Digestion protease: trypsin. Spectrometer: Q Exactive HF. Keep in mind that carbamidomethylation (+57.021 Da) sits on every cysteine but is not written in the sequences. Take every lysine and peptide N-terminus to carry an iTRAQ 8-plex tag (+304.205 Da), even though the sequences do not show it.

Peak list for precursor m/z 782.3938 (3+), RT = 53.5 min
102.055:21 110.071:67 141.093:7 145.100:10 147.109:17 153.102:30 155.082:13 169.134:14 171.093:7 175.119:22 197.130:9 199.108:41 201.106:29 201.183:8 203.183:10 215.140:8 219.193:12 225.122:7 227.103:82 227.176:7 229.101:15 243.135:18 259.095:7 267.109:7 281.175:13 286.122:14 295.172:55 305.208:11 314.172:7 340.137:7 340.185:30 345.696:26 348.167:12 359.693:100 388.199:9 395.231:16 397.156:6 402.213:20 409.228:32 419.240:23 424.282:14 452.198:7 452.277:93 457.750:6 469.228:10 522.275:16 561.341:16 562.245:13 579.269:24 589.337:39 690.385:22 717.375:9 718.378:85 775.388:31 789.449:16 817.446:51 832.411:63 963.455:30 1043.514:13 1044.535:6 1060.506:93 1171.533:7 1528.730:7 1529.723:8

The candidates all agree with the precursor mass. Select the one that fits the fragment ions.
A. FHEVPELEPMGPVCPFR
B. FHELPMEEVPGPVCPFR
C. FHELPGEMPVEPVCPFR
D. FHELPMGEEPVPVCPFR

FHEVPELEPMGPVCPFR, choice A. Compare the matched b and y ions: 18 for A, 11 for B, 10 for C and 10 for D.

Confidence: very strong
Marked peaks:
- 102.06: imm(E)
- 110.07: imm(H)
- 155.08: internal GP
- 169.13: internal VP-CO
- 175.12: y1
- 197.13: internal VP
- 199.11: internal PE-CO
- 201.11: internal PM-CO
- 215.14: internal EL-CO
- 225.12: internal EL-H2O
- 227.10: internal PE
- 229.10: internal PM
- 243.14: internal EL
- 267.11: internal HE
- 286.12: internal PMG
- 295.17: b2^2
- 340.19: internal PEL
- 359.69: b3^2
- 388.20: y6^2
- 402.21: y3-NH3
- 409.23: b4^2
- 419.24: y3
- 424.28: a1
- 452.28: b1
- 457.75: b5^2
- 469.23: internal PELE
- 522.28: b6^2
- 561.34: a2
- 562.25: y4-NH3
- 579.27: y4
- 589.34: b2
- 690.39: a3
- 718.38: b3
- 775.39: y6
- 789.45: a4
- 817.45: b4
- 832.41: y7
- 963.46: y8
- 1060.51: y9
- 1171.53: y10-H2O
- 1528.73: y13
- 1529.72: y13 iso1